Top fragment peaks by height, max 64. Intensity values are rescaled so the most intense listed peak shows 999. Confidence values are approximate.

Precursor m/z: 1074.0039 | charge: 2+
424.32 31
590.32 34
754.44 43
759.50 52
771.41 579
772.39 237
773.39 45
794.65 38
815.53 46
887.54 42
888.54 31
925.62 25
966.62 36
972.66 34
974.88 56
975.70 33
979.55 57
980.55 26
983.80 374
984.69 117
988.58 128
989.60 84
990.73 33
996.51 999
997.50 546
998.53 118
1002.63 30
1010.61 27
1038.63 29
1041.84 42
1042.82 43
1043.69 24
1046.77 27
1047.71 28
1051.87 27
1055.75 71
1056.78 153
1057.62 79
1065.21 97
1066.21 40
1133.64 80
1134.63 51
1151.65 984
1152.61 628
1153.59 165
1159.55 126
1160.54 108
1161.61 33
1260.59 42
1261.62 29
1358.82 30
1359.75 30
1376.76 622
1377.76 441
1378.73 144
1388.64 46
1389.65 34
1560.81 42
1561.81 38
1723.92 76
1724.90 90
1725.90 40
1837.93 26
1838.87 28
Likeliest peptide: TPPPPPTAQTYPQPSYNQY
Assignment confidence: 0.90
Competing matches: none in contention
PTMs: none
Precursor error: -3.5 ppm
Intensity explained: 74%
Bonds covered: 7 of 18
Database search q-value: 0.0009
Order not fixed by the main ion series: T1-A8, P12-Q13, P14-Y16, Q18-Y19
Peak annotations: 424.32 y3+; 754.44 y6-NH3+; 759.50 b8+; 771.41 y6+; 772.39 y6+ M+1; 887.54 b9+; 979.55 y8-NH3+; 980.55 y8-NH3+ M+1; 988.58 b10+; 989.60 b10+ M+1; 996.51 y8+; 997.50 y8+ M+1; 1065.21 prec-H2O++; 1133.64 b11-H2O+; 1151.65 b11+; 1152.61 b11+ M+1; 1159.55 y9+; 1160.54 y9+ M+1; 1260.59 y10+; 1261.62 y10+ M+1; 1358.82 b13-H2O+; 1376.76 b13+; 1377.76 b13+ M+1; 1388.64 y11+; 1389.65 y11+ M+1; 1723.92 b16+; 1724.90 b16+ M+1; 1837.93 b17+; 1838.87 b17+ M+1

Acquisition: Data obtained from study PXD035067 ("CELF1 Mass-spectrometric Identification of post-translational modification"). The sample originates from Homo sapiens. Protein cleavage by chymotrypsin. The fragmentation method was CID, and the measurements were made on Orbitrap Fusion Lumos. Fragment m/z values are accurate only to about 0.5.